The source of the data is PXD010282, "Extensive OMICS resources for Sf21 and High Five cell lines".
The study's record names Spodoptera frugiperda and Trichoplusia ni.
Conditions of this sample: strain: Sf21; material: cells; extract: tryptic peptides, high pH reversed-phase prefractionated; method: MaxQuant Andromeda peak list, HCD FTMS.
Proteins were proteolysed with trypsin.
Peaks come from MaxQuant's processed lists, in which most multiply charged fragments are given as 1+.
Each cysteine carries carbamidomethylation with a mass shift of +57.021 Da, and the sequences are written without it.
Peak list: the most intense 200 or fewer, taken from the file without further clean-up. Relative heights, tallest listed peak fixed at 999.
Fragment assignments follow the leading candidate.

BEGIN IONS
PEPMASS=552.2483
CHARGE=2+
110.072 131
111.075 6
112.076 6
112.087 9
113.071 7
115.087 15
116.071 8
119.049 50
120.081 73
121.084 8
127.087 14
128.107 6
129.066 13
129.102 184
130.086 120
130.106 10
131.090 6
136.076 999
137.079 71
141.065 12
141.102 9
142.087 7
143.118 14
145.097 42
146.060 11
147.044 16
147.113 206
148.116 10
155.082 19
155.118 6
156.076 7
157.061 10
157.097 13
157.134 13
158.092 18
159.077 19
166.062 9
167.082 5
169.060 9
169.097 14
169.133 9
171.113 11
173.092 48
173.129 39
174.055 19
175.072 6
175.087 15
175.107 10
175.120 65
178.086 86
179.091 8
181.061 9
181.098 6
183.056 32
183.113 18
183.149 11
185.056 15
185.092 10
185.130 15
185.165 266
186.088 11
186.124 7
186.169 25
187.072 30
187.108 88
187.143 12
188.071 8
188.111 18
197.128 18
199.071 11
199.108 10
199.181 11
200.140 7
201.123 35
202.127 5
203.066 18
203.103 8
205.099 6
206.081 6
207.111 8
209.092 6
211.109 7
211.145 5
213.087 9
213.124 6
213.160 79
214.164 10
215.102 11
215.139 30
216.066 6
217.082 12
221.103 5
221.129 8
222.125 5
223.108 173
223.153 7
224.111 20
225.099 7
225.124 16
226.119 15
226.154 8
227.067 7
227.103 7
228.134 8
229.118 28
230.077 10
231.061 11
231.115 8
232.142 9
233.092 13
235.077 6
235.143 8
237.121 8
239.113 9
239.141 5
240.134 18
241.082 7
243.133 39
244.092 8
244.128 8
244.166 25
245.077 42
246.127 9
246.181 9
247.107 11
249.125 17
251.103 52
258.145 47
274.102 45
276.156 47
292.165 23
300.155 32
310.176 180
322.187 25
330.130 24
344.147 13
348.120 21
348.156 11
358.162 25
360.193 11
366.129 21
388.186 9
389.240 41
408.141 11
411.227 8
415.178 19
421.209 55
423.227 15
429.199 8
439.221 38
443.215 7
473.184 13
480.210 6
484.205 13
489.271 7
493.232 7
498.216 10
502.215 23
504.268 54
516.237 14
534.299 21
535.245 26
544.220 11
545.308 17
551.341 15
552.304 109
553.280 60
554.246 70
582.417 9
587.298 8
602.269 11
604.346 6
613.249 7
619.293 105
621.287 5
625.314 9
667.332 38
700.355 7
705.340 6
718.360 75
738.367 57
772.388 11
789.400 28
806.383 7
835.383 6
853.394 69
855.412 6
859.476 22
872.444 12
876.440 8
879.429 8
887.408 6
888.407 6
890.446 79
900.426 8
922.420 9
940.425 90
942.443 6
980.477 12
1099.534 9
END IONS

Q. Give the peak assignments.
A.
m/z 129.102: y1-H2O
m/z 130.086: y1-NH3
m/z 130.106: y1-H2O M+1
m/z 131.090: y1-NH3 M+1
m/z 136.076: imm. Y
m/z 137.079: imm. Y M+1
m/z 147.113: y1
m/z 148.116: y1 M+1
m/z 157.134: int AL-CO
m/z 159.077: int DA-CO
m/z 175.072: int SD-CO
m/z 185.056: int SD-H2O
m/z 185.130: int AL
m/z 187.072: int DA
m/z 201.123: int LD-CO
m/z 202.127: int LD-CO M+1
m/z 203.066: int SD
m/z 217.082: int DE-CO
m/z 223.108: a2
m/z 224.111: a2 M+1
m/z 227.067: int DE-H2O
m/z 229.118: int LD
m/z 233.092: b2-H2O
m/z 245.077: int DE
m/z 251.103: b2
m/z 274.102: int SDA
m/z 292.165: y2-H2O
m/z 300.155: int DAL
m/z 310.176: y2
m/z 348.120: b3-H2O
m/z 358.162: int LDE
m/z 366.129: b3
m/z 408.141: int DEY
m/z 421.209: y3-H2O
m/z 429.199: int ALDE
m/z 439.221: y3
m/z 554.246: y4
m/z 667.332: y5
m/z 738.367: y6
m/z 835.383: y7-H2O
m/z 853.394: y7
m/z 922.420: y8-H2O
m/z 940.425: y8

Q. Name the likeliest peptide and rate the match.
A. YSDALDEYK (99%)

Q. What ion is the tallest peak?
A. The peak at m/z 136.076 comes from imm. Y, that is, the immonium ion of tyrosine.

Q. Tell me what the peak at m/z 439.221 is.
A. Peak at m/z 439.221, assigned y3: the last 3 residues (EYK), charge 1+.

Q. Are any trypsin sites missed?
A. No.

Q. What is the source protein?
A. Tonsoku-like protein (LOC118272889, A0A9R0EEJ1, Spodoptera frugiperda), residues 39 to 47 (other genes whose proteins hold it: 1).